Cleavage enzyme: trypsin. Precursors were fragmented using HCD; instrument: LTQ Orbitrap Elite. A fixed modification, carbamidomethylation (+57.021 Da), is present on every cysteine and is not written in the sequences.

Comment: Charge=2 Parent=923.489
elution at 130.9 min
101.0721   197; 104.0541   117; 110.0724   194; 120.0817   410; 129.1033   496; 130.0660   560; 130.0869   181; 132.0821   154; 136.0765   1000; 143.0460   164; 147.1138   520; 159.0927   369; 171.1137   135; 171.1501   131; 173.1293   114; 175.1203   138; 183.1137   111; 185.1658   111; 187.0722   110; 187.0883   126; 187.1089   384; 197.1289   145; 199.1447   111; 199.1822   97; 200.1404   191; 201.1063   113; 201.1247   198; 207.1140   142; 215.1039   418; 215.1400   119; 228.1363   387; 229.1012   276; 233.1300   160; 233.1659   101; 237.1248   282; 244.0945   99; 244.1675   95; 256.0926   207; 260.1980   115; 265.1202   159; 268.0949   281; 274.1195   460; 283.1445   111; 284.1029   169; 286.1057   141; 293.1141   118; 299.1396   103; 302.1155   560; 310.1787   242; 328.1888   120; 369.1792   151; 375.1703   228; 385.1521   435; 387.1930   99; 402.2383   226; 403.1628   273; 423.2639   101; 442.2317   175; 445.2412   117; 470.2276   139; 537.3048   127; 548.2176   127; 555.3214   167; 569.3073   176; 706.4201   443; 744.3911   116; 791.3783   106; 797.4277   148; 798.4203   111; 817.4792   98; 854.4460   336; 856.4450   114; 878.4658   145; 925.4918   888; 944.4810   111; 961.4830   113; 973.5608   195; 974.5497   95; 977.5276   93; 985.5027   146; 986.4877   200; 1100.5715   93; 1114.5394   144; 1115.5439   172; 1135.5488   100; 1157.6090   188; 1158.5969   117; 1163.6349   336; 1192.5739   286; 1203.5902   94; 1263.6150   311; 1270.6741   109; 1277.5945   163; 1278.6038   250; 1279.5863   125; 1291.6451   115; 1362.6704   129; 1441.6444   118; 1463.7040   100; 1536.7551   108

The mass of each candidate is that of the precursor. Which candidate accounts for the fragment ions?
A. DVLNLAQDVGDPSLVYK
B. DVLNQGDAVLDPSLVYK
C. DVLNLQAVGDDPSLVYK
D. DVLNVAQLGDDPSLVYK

A, namely DVLNLAQDVGDPSLVYK.

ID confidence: 98%
Ions assigned: immonium Q at 101.0721 | y1-H2O at 129.1033 | y1-NH3 at 130.0869 | immonium Y at 136.0765 | y1 at 147.1138 | a2 at 187.1089 | b2 at 215.1039 | y2 at 310.1787 | b3 at 328.1888 | internal VGDP at 369.1792 | b4 at 442.2317 | b5-H2O at 537.3048 | b5 at 555.3214 | y6 at 706.4201 | y8 at 878.4658 | y9 at 977.5276 | y11-NH3 at 1203.5902 | y12 at 1291.6451
Looks chimeric with: DWTYYEMGPYNYIK (2+), giving y2 at 260.1980 | b2 at 302.1155 | b3 at 403.1628 | y3 at 423.2639 | y6 at 797.4277 | y7 at 854.4460 | y10 at 1277.5945